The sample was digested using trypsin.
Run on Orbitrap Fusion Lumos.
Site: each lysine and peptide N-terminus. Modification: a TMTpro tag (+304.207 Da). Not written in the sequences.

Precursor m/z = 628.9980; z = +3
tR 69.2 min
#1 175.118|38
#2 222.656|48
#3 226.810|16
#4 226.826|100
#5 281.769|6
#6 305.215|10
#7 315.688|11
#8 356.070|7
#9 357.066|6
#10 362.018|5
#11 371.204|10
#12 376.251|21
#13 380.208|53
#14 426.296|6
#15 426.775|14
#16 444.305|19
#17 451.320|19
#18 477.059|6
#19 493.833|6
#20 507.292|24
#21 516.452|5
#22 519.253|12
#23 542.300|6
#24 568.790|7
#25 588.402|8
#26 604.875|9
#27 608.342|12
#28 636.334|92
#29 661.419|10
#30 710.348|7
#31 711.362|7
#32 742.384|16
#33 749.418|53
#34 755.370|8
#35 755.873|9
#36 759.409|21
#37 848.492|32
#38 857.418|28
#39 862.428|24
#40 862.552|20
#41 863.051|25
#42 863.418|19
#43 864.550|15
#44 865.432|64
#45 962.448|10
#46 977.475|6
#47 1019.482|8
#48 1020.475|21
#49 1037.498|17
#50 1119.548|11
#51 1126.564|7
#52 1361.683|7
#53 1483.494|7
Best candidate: AMEIVYDEADLRR (0.99)
PTMs: only the fixed ones; Calculated mass: 1883.9736 Da; Explained intensity: 58%; Bond coverage: 9 of 12; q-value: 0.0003
Interpreted peaks:
#1 175.118|38 [y1]
#2 222.656|48 [y3^2]
#3 226.810|16 [?]
#4 226.826|100 [?]
#5 281.769|6 [?]
#6 305.215|10 [tag ion]
#7 315.688|11 [y5^2]
#8 356.070|7 [?]
#9 357.066|6 [?]
#10 362.018|5 [?]
#11 371.204|10 [y6-H2O^2]
#12 376.251|21 [b1]
#13 380.208|53 [y6^2]
#14 426.296|6 [y3-H2O]
#15 426.775|14 [?]
#16 444.305|19 [y3]
#17 451.320|19 [?]
#18 477.059|6 [?]
#19 493.833|6 [?]
#20 507.292|24 [b2]
#21 516.452|5 [?]
#22 519.253|12 [y8^2]
#23 542.300|6 [y4-NH3]
#24 568.790|7 [y9^2]
#25 588.402|8 [?]
#26 604.875|9 [?]
#27 608.342|12 [a3]
#28 636.334|92 [b3]
#29 661.419|10 [?]
#30 710.348|7 [?]
#31 711.362|7 [?]
#32 742.384|16 [y6-NH3]
#33 749.418|53 [b4]
#34 755.370|8 [y12^2]
#35 755.873|9 [y12^2+i]
#36 759.409|21 [y6]
#37 848.492|32 [b5]
#38 857.418|28 [y7-NH3]
#39 862.428|24 [?]
#40 862.552|20 [?]
#41 863.051|25 [?]
#42 863.418|19 [?]
#43 864.550|15 [?]
#44 865.432|64 [?]
#45 962.448|10 [?]
#46 977.475|6 [?]
#47 1019.482|8 [y8-H2O]
#48 1020.475|21 [y8-NH3]
#49 1037.498|17 [y8]
#50 1119.548|11 [y9-NH3]
#51 1126.564|7 [?]
#52 1361.683|7 [?]
#53 1483.494|7 [?]